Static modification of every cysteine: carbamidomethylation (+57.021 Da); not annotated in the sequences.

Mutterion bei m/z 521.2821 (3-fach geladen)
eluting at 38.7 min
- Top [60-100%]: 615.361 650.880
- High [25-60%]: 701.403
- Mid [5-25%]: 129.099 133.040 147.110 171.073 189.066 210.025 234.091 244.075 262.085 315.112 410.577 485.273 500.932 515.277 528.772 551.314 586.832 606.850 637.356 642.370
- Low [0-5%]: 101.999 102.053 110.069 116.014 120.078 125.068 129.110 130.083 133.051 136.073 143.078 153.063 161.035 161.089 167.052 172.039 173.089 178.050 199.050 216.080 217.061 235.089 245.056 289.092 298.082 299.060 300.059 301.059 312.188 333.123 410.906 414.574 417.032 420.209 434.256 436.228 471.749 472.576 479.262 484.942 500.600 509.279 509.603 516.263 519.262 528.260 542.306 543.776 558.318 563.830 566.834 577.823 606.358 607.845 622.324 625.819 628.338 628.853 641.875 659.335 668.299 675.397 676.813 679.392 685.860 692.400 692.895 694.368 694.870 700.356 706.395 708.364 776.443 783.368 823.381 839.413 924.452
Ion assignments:
m/z 675.397: y5
m/z 776.443: y6 +T
m/z 566.834: y9++ +TRV
m/z 615.361: y10++ +P
m/z 410.577: y10+++
m/z 650.880: y11++ +A
m/z 434.256: y11+++
m/z 701.403: y12++ +T
m/z 262.085: b2 +CT
m/z 333.123: b3 +A
m/z 708.364: b12++
m/z 558.318: y9-NH3++
m/z 606.358: y10-H2O++
m/z 606.850: y10-NH3++
m/z 641.875: y11-H2O++
m/z 642.370: y11-NH3++
m/z 692.400: y12-H2O++
m/z 692.895: y12-NH3++
m/z 244.075: b2-H2O
m/z 315.112: b3-H2O
m/z 234.091: a2
m/z 515.277: precursor-H2O+++
Putative peptide: CTAPTRVTCRLVK (confidence 99%)
PTMs: only the fixed ones
Error: +1.0 ppm
Backbone bonds with an ion: 7 of 12
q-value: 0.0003
Protein match: Ankyrin-2 (ANK2, Q01484)
Location: 998-1010
Neutral mass: 1560.824 Da

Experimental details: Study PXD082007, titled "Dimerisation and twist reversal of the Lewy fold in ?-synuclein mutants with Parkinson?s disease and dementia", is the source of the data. Origin (species): Homo sapiens. Sample details: material: brain; extract: sarkosyl-insoluble fraction; method: label-free LC-MS/MS, Q Exactive Plus. The peptides result from digestion with trypsin. The peptide ions were fragmented by HCD.